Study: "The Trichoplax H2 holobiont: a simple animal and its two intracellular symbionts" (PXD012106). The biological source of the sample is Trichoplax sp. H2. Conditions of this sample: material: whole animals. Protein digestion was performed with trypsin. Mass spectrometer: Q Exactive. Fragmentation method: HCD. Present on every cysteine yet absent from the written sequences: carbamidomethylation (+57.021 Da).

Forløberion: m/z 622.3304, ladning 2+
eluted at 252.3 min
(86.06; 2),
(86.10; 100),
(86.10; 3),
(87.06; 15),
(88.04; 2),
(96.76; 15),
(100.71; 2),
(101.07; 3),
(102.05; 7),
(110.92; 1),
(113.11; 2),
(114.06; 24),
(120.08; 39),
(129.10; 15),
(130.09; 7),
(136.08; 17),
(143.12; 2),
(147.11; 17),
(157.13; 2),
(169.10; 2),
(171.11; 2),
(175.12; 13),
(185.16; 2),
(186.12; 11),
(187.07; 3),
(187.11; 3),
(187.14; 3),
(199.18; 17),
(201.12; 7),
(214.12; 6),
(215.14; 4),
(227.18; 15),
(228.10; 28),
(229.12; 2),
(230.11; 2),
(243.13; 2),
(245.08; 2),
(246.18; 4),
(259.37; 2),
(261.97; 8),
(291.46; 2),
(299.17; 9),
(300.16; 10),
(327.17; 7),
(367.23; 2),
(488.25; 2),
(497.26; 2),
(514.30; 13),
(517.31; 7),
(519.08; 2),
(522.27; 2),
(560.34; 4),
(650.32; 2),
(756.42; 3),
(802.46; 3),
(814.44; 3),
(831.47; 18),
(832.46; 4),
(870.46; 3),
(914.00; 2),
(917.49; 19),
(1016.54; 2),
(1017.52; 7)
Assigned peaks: 147.11 y1, 246.18 y2, 560.34 y5, 802.46 y7, 917.49 y8, 114.06 b1, 228.10 b2, 327.17 b3, 129.10 y1-H2O, 130.09 y1-NH3, 86.06 a1, 299.17 a3, 186.12 int. NV-CO, 187.14 int. LT-CO, 214.12 int. NV, 215.14 int. LT, 243.13 int. EL, 245.08 int. DE, 86.10 Imm-L/I, 87.06 Imm-N, 88.04 Imm-D, 102.05 Imm-E
Sequence: (+42.01)-ANVDELTNVVK (confident)
Calculated mass: 1242.6456 Da
Intensity explained: 54%
Cleavages seen: 7 of 10
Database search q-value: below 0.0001
Protein match: Centrosomal protein 20 (TRIADDRAFT_63536, B3RHZ0)
Residues the ladder does not order: E5-L6, T7-V9